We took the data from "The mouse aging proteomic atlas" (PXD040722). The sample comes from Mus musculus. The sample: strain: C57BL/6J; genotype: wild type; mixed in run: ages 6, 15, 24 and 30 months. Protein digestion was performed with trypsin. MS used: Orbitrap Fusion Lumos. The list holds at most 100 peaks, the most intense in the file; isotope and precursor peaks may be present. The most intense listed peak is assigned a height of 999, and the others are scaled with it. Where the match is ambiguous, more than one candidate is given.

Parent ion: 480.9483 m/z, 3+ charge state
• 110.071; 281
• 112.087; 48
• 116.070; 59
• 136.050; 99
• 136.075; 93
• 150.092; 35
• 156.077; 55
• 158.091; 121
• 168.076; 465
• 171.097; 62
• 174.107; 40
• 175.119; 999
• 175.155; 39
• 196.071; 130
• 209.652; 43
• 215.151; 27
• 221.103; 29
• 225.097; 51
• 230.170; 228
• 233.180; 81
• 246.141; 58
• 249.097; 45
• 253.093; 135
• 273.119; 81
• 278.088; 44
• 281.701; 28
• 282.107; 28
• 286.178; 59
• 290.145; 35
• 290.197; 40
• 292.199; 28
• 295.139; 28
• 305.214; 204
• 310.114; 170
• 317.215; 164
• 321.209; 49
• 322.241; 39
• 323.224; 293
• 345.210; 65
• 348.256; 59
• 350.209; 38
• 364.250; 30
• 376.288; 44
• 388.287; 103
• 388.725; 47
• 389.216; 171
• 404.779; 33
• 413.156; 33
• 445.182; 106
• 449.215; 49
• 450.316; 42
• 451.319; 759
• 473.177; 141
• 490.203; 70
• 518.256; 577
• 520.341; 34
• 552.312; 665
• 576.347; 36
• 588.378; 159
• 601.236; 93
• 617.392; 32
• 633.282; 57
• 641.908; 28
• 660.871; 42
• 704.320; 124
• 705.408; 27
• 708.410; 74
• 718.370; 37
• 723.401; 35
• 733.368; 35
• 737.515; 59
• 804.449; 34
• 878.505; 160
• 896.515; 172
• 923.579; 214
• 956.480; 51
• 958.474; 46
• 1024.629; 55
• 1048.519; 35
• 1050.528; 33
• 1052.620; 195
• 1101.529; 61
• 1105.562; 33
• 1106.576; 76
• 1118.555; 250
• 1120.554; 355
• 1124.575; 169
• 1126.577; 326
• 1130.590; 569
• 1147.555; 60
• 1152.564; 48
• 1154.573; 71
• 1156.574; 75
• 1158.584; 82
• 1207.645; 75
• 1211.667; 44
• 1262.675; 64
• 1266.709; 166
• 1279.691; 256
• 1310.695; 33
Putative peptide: [TMTpro]-K[TMTpro]AN[Deamidated]EVDR [almost certain]
Molecular formula: C49[13C]14H107N13[15N]4O20 | Calculated mass: 1439.8229 Da | Bonds covered: 6 of 6 | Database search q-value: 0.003 | Residues the ladder does not order: none
Matched peaks: 175.119 y1; 518.256 y4; 923.579 b3; 305.214 tag ion; 1052.620 b4; 389.216 y3; 1266.709 b6; 704.320 y6; 158.091 y1-NH3; 273.119 y2-NH3; 737.515 b1; 633.282 y5; 1024.629 a4; 112.087 R-NH3 immonium; 576.347 b5²⁺; 290.145 y2; 404.779 b2²⁺